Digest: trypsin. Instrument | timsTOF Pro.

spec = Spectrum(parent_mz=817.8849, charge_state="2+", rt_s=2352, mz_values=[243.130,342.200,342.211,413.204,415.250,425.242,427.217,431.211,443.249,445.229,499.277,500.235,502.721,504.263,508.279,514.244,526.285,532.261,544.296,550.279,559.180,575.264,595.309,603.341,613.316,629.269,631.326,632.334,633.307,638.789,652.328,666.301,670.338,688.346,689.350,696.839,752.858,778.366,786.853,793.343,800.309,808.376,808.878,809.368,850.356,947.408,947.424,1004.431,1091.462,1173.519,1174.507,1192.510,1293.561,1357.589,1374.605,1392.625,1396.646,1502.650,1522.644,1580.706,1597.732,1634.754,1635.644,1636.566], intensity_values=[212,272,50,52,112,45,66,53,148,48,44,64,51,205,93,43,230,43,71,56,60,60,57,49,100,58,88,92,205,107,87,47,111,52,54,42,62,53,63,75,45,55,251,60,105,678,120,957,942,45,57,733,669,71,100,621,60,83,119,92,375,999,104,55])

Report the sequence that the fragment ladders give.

The precursor ion at m/z 817.8849 carries charge 2+, so its neutral mass is 1633.755 Da.

y series, read from the C-terminus, starting from water plus a proton (19.018):
y ion 504.263: +485.245 = residues not identified by this step
y ion 633.307: +129.044 = E
y ion 793.343: +160.036 = C(+57.02)
y ion 850.356: +57.013 = G
y ion 947.408: +97.052 = P
y ion 1004.431: +57.023 = G
y ion 1091.462: +87.031 = S
y ion 1192.510: +101.048 = T
y ion 1293.561: +101.051 = T
y ion 1392.625: +99.064 = V
End of the y ladder to MH+: 242.14 = perhaps E + L/I, or K + N (order unknown)

b ladder (N-terminus first), start = proton (1.007):
b2 243.130: +242.123 = perhaps E + L/I, or K + N (order unknown)
b3 342.200: +99.070 = V
b4 443.249: +101.049 = T
b5 544.296: +101.047 = T
b6 631.326: +87.030 = S
b7 688.346: +57.020 = G

Result: [242.123 Da]VTTSGPGC(+57.02)E[485.245 Da], incomplete where a mass is shown.

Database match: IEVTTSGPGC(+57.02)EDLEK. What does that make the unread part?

The gap of 242.123 is IE, calculated 242.127.
The gap of 485.245 is DLEK, calculated 485.249.
The peptide's calculated mass is 1633.751 Da.

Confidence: 99%
Peaks accounted for:
ion	m/z
b2	243.130
b3	342.200
b4-18	425.242
EVTT internal	431.211
b4	443.249
y9^2	502.721
y4	504.263
b5-18	526.285
b5	544.296
PGC(+57.02)ED internal	559.180
b6-18	613.316
b6	631.326
y5	633.307
b7-18	670.338
b7	688.346
y6	793.343
parent-18^2	808.878
parent-17^2	809.368
y7	850.356
y8	947.408
y9	1004.431
y10	1091.462
y11-18	1174.507
y11	1192.510
y12	1293.561
y13-18	1374.605
y13	1392.625
parent	1634.754